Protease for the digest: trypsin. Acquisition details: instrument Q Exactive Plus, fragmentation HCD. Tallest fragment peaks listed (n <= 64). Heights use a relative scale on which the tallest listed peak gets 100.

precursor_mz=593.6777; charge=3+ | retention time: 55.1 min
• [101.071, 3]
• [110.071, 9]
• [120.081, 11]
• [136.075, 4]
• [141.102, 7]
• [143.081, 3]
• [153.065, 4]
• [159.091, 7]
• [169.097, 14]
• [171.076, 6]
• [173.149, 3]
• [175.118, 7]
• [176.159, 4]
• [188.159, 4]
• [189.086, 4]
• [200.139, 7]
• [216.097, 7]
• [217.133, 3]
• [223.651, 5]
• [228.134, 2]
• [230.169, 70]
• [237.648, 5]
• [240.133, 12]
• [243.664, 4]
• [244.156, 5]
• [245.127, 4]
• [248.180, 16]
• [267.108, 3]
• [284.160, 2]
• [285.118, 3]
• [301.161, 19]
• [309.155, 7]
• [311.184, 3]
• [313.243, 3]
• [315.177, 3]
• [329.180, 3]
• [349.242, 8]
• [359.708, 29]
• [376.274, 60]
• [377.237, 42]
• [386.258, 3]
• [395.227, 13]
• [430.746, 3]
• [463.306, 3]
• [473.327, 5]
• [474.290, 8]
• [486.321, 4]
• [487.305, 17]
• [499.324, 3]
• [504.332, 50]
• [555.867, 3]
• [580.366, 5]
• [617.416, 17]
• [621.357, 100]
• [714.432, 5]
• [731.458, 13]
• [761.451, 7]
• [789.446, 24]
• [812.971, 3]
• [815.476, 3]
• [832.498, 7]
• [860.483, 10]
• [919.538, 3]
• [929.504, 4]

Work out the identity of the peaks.
376.274 is y1 | 504.332 is y2 | 617.416 is y3 | 731.458 is y4 | 832.498 is y5 | 919.538 is y6 | 377.237 is b1 | 474.290 is b2 | 621.357 is b3 | 789.446 is b5 | 860.483 is b6 | 486.321 is y2-H2O | 487.305 is y2-NH3 | 244.156 is y2-NH3 2+ | 714.432 is y4-NH3 | 815.476 is y5-NH3 | 929.504 is b7-H2O | 349.242 is a1 | 761.451 is a5 | 141.102 is PA-CO internal | 143.081 is AA internal | 169.097 is PA internal | 171.076 is ST-H2O internal | 189.086 is ST internal | 200.139 is NL-CO internal | 216.097 is TN internal | 217.133 is PF-CO internal | 228.134 is NL internal | 240.133 is PAA internal | 245.127 is PF internal | 329.180 is TNL internal | 101.071 is imm(Q) | 120.081 is imm(F) | 230.169 is intact tag

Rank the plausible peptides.
[TMT6plex]-FPFPAASTNLQK[TMT6plex] [confident, 99%]

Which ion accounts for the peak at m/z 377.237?
m/z 377.237: b1, the first residue (F), charge 1+.

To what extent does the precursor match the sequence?
The deviation from the calculated m/z of 593.6784 is -1.1 ppm.

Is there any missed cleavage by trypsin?
The peptide contains none.

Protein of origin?
Nonsense-mediated mRNA decay factor SMG7 (Smg7, Q5RJH6), residues 217 to 228.